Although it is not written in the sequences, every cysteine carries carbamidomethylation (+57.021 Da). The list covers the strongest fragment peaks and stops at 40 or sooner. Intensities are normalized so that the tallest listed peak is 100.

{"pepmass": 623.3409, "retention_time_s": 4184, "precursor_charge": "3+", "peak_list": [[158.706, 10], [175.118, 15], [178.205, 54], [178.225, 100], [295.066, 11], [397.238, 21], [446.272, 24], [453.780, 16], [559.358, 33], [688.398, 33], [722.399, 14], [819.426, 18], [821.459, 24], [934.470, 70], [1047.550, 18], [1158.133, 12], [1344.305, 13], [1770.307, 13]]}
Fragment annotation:
y8	934.470
y5	559.358
y6	688.398
y4	446.272
b6	821.459
y7	819.426
y9	1047.550
y1	175.118
b5	722.399
ID: RPPK[GG]EVIDMELSALR
Chance of being right: 0.99
Modifications: a diglycine remnant of ubiquitin on K4 | Elemental formula: C80H138N24O25S | Calculated monoisotopic mass: 1866.9986 Da | Explained intensity: 50% | Bond coverage: 8 of 14 | Source protein: E3 ubiquitin-protein ligase RNF213 (RNF213, Q63HN8) | Residues: 2133-2147 | Organism: Homo sapiens | Observed mass: 1867.001 Da | Cleavage: one end was not made by the enzyme | Residues whose order the peaks leave open: R1-E5, S12-L14

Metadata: The sample was obtained from Homo sapiens. Sample conditions: strain: HEK293T; material: cells; genotype: mysterin wild type overexpression; extract: K-ε-GG ubiquitin remnant peptide enrichment. Digest: trypsin. Spectra were recorded on Orbitrap Fusion Lumos using HCD fragmentation.